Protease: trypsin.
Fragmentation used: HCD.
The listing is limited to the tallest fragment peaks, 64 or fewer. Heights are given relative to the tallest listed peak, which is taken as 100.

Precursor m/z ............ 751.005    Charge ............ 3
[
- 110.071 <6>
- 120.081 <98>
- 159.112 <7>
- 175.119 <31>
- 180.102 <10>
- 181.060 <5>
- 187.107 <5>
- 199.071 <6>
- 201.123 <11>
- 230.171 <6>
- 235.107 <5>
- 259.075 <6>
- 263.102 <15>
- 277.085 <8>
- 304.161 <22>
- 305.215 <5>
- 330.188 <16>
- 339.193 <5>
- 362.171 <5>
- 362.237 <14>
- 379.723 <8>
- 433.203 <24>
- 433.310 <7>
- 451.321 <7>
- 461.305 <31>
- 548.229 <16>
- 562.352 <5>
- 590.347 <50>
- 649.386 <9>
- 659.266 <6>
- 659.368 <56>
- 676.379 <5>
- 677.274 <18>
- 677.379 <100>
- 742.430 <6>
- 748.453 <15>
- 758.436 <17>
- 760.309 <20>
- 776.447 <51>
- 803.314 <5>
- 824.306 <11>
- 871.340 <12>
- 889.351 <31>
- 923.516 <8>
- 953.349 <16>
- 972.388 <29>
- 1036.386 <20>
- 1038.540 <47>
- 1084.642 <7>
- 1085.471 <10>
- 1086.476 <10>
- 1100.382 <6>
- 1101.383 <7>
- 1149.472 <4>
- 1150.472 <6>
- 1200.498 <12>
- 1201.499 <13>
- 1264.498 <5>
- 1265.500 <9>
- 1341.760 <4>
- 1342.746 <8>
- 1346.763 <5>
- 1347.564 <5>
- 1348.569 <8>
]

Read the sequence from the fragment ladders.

Precursor m/z 751.005 at 3+ works out to 2249.993 Da neutral mass.

Series: y; read from: C-terminus; start: water plus a proton (19.018):
y1 175.119: +156.101 = R
y2 304.161: +129.042 = E
y3 433.203: +129.042 = E
y4 548.229: +115.026 = D
y5 677.274: +129.045 = E
y6 824.306: +147.032 = M(+15.99)
y7 953.349: +129.043 = E
y8 1100.382: +147.033 = M(+15.99)
Intact peptide (MH+) less the final y ion: 1150.62 = a stretch of undetermined residues

b series, read from the N-terminus, beginning at a proton (1.007):
b1 362.237: +361.230 = G with the terminal +304.21
b2 461.305: +99.068 = V
b3 590.347: +129.042 = E
b4 677.379: +87.032 = S
b5 776.447: +99.068 = V
b6 923.516: +147.069 = F
b7 1038.540: +115.024 = D

Across the two ladders, b 1038.540 to the complement of y 1100.382: 113.09 = L/I

Assigned peptide (+304.21)-GVESVFDIM(+15.99)EM(+15.99)EDEER, theoretical mass 2249.999 Da. Note that the steps do not separate L from I.

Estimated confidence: 0.99
Fragment matches: 120.081 imm F; 159.112 internal SV-CO; 175.119 y1; 187.107 internal SV; 235.107 internal FD-CO; 259.075 internal M(+15.99)E-H2O; 263.102 internal FD; 277.085 internal M(+15.99)E; 304.161 y2; 305.215 cleaved tag; 362.171 internal VFD; 362.237 b1; 433.203 y3; 433.310 a2; 461.305 b2; 548.229 y4; 562.352 a3; 590.347 b3; 649.386 a4; 659.266 y5-H2O; 659.368 b4-H2O; 677.274 y5; 677.379 b4; 748.453 a5; 758.436 b5-H2O; 760.309 y6-CH4SO; 776.447 b5; 824.306 y6; 889.351 y7-CH4SO; 923.516 b6; 953.349 y7; 1036.386 y8-CH4SO; 1038.540 b7; 1100.382 y8; 1101.383 y8 iso1; 1149.472 y9-CH4SO; 1150.472 y9-CH4SO iso1; 1264.498 y10-CH4SO